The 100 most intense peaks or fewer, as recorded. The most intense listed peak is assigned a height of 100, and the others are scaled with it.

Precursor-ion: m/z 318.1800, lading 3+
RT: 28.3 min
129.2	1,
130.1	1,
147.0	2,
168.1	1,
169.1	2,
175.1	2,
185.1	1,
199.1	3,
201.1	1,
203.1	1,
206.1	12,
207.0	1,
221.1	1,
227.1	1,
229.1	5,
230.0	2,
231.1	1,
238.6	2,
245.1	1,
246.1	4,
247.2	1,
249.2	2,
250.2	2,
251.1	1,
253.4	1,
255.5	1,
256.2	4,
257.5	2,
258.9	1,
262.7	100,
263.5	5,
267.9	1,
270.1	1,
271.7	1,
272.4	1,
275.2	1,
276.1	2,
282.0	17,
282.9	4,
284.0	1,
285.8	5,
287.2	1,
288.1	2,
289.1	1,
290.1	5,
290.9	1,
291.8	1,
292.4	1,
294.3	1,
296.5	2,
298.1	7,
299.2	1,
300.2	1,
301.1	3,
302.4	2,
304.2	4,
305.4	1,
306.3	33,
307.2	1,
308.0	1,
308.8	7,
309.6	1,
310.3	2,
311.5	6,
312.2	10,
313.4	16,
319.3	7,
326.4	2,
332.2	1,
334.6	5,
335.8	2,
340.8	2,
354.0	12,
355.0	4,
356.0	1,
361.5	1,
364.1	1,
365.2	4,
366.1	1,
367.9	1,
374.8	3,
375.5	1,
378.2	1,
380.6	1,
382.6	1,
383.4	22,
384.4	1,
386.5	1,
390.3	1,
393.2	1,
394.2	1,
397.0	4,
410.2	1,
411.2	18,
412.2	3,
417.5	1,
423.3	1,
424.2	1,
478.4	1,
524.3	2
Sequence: EGEIIVHR
ID confidence: firm
Modified residues: none
Elemental formula: C41H69N13O13
Calculated mass: 951.5138 Da
Precursor error: +4.6 ppm
Intensity explained: 34%
Backbone bonds with an ion: 2 of 7
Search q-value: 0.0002
Order not shown by the fragments: E1-I4, V6-R8
Labelled peaks: 262.7 (y4(2+)) | 411.2 (y3) | 206.1 (b4-18(2+) or y3(2+)) | 298.1 (b3-18)

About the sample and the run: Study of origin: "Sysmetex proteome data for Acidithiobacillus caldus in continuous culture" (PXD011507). Derived from Acidithiobacillus caldus. Conditions of this sample: strain: DSM 8584; genome: GCF_000175575.2; setting: axenic continuous culture, 38 °C; medium: Mackintosh basal salt medium with 5 mM potassium tetrathionate, pH 2.0. Proteolysis was carried out with trypsin. Fragmentation by CID; spectra measured on LTQ Orbitrap Elite. MS2 resolution: low (0.5 m/z tolerance).